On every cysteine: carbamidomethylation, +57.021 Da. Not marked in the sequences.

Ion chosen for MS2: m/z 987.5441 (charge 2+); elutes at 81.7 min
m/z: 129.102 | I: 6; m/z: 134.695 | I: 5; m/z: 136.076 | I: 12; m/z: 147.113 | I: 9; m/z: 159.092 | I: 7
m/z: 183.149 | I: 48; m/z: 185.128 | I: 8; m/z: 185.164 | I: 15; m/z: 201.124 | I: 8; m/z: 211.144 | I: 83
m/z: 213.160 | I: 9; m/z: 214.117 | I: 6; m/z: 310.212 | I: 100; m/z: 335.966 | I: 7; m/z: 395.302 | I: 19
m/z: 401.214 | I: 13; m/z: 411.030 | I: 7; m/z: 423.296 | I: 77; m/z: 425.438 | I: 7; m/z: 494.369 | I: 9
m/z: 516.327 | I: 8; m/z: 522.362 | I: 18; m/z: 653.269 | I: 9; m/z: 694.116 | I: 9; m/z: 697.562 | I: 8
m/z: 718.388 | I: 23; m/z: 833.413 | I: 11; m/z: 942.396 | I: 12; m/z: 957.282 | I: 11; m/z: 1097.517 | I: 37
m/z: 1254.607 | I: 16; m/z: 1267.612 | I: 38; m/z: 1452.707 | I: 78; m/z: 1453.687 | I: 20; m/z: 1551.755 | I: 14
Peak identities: 129.102 [y(1)-H2O] | 136.076 [Y immonium] | 147.113 [y(1)] | 183.149 [a(2)] | 185.164 [int. IV-CO] | 211.144 [b(2)] | 213.160 [int. IV] | 310.212 [b(3)] | 395.302 [a(4)] | 423.296 [b(4)] | 494.369 [a(5)] | 522.362 [b(5)] | 718.388 [y(7)] | 833.413 [y(8)] | 1097.517 [y(10)] | 1267.612 [y(12)] | 1452.707 [y(14)] | 1551.755 [y(15)]
Proposed peptide: PIVLVGQGITYDAGGLCLK
Probability correct: 99%
Modifications: only the fixed ones
Chemical formula: C89H148N22O26S
Share of listed intensity explained: 79%
Backbone bonds with an ion: 9 of 18
Species: Drosophila melanogaster

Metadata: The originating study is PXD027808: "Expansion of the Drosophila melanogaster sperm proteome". In terms of species, the sample is from Drosophila melanogaster. The peptides result from digestion with trypsin. The measurements were made on Q Exactive.